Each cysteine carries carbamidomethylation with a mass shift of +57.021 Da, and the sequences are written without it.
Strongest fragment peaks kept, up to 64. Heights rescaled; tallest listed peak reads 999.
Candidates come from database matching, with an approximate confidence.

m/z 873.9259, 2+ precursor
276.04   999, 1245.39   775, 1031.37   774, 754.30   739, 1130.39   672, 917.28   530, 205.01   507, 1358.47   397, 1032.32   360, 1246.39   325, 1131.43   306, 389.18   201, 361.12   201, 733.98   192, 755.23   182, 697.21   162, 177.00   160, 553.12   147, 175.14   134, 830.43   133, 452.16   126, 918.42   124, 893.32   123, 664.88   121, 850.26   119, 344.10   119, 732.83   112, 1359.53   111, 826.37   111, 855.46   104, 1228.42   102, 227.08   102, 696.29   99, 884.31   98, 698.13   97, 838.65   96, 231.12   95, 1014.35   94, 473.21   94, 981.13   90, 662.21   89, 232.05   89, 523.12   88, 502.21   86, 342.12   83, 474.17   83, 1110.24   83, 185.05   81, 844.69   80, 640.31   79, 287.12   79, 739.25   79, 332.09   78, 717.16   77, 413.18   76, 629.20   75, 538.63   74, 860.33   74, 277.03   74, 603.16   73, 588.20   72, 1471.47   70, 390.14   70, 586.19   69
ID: GFALLDVNYGGSTGYGR
Conf.: 99%
Mods: none; Calculated mass: 1745.8373 Da; Precursor error: -0.0 ppm; Bonds covered: 14 of 16; Protein match: Peptidase S9, prolyl oligopeptidase active site region (Tery_1371, Q115Z2); Position in protein: 434-450; Organism: Trichodesmium erythraeum; Measured neutral mass: 1745.837 Da; Order not shown by the fragments: G1-F2, G14-Y15
Peak annotations:
276.04   999 b3, 1245.39   775 y12, 1031.37   774 y10, 754.30   739 y8, 1130.39   672 y11, 917.28   530 y9, 205.01   507 b2, 1358.47   397 y13, 1032.32   360 y10 isotope, 1246.39   325 y12 isotope, 1131.43   306 y11 isotope, 389.18   201 b4, 361.12   201 a4, 733.98   192 unknown, 755.23   182 y8 isotope, 697.21   162 y7, 177.00   160 a2, 553.12   147 y5, 175.14   134 y1, 830.43   133 b8, 452.16   126 y4, 918.42   124 y9 isotope, 893.32   123 unknown, 664.88   121 unknown, 850.26   119 unknown, 344.10   119 unknown, 732.83   112 unknown, 1359.53   111 y13 isotope, 826.37   111 unknown, 855.46   104 unknown, 1228.42   102 y12-NH3, 227.08   102 unknown, 696.29   99 unknown, 884.31   98 unknown, 698.13   97 unknown, 838.65   96 unknown, 231.12   95 unknown, 1014.35   94 y10-NH3, 473.21   94 unknown, 981.13   90 unknown, 662.21   89 unknown, 232.05   89 y2, 523.12   88 unknown, 502.21   86 b5, 342.12   83 unknown, 474.17   83 unknown, 1110.24   83 unknown, 185.05   81 unknown, 844.69   80 unknown, 640.31   79 y6, 287.12   79 unknown, 739.25   79 unknown, 332.09   78 unknown, 717.16   77 unknown, 413.18   76 unknown, 629.20   75 unknown, 538.63   74 unknown, 860.33   74 unknown, 277.03   74 unknown, 603.16   73 unknown, 588.20   72 unknown, 1471.47   70 unknown, 390.14   70 b4 isotope, 586.19   69 unknown

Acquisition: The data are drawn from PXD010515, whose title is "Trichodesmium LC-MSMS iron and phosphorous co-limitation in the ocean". The sample was sourced from Trichodesmium erythraeum IMS101. Conditions of this sample: strain: IMS101. The sample was digested using trypsin. Instrument | Orbitrap Fusion. MS2 resolution: low (0.5 m/z tolerance).